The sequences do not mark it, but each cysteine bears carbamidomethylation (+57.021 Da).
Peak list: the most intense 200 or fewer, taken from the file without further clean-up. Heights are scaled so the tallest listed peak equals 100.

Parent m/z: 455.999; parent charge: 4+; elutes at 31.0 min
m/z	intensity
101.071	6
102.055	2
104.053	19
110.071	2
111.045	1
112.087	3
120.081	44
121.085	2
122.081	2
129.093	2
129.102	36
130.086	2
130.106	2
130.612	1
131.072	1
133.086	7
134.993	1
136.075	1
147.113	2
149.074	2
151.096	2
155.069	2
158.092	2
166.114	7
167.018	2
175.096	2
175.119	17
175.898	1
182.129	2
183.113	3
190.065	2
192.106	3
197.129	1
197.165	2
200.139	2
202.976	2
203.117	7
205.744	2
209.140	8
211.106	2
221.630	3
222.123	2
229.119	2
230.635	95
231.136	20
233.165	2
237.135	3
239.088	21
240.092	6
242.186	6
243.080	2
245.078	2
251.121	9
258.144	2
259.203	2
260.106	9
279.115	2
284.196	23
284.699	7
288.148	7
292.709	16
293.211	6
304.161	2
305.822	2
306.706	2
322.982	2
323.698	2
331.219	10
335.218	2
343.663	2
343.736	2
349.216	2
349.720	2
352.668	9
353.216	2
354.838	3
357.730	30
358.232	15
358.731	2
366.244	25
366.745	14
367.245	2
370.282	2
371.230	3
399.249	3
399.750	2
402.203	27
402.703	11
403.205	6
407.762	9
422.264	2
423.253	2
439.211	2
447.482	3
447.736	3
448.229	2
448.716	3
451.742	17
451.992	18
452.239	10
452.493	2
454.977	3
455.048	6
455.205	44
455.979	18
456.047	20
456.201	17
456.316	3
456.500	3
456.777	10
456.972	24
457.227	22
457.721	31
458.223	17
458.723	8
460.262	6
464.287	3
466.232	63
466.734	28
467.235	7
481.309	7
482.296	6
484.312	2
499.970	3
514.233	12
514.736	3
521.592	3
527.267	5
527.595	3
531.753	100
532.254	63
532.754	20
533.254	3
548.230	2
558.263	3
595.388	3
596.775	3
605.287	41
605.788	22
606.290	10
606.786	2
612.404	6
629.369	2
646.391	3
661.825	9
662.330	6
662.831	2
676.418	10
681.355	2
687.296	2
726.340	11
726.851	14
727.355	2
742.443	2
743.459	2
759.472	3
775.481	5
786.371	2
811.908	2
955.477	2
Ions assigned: 531.75 y(8)²⁺; 230.64 y(3)²⁺; 532.25 y(8)²⁺ 13C; 466.23 y(7)²⁺; 120.08 Imm-F; 605.29 y(9)²⁺; 457.72 y(7)-NH3²⁺; 466.73 y(7)²⁺ 13C; 402.20 y(6)²⁺; 605.79 y(9)²⁺ 13C; 231.14 y(3)²⁺ 13C; 532.75 y(8)²⁺ 13C2; 104.05 Imm-M; 451.99 precursor-NH3⁴⁺ 13C; 175.12 y(1); 458.22 y(7)-NH3²⁺ 13C; 451.74 precursor-NH3⁴⁺; 402.70 y(6)²⁺ 13C; 331.22 y(2); 452.24 precursor-NH3⁴⁺ 13C2; 606.29 y(9)²⁺ 13C2; 251.12 internal FM-CO; 260.11 internal MQ; 661.83 y(10)²⁺; 352.67 y(5)²⁺; 458.72 y(7)-NH3²⁺ 13C2; 481.31 b(4)-H2O; 467.24 y(7)²⁺ 13C2; 288.15 y(4)²⁺; 166.11 y(2)²⁺; 482.30 b(4)-NH3; 662.33 y(10)²⁺ 13C; 460.26 y(3); 242.19 b(2); 612.40 b(5); 101.07 Imm-Q; 403.21 y(6)²⁺ 13C2; 527.27 y(12)³⁺; 221.63 y(3)-H2O²⁺; 371.23 internal LKE; 558.26 y(4)-NH3; 533.25 y(8)²⁺ 13C3; 112.09 Imm-R-NH3; 759.47 b(6); 596.78 y(9)-NH3²⁺; 354.84 y(8)³⁺; 211.11 internal VE-H2O; 222.12 y(3)-NH3²⁺; 786.37 y(6)-NH3; 102.06 Imm-E; 452.49 precursor-NH3⁴⁺ 13C3; 343.66 y(5)-H2O²⁺; 662.83 y(10)²⁺ 13C2; 306.71 b(5)²⁺; 606.79 y(9)²⁺ 13C3; 258.14 internal KE; 121.09 Imm-F 13C; 229.12 internal VE; 484.31 internal LKEI; 353.22 internal LKE-H2O; 742.44 b(6)-NH3; 245.08 internal ED; 279.12 internal FM; 158.09 y(1)-NH3; 681.36 b(11)²⁺; 370.28 b(3)
Proposed peptide: KLKEIFMQVEDERR, probability 99%
Mods: none | Bond coverage: 12 of 13 | Source protein: Myosin-10 (MYH10, P35580) | Neutral mass: 1819.967 Da | Stretches of unproven order: K1-L2

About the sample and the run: Sampled organism(s): Homo sapiens. Sample conditions: strain: HUVEC; material: endothelial cell lysate immunoprecipitate; genotype: p130Cas 15F mutant overexpression; treatment: untreated; time: 0 min; extract: p130Cas IP; method: nanoLC-MS/MS Q Exactive, label-free DDA. The proteins underwent trypsin digestion. Peptide fragmentation: HCD.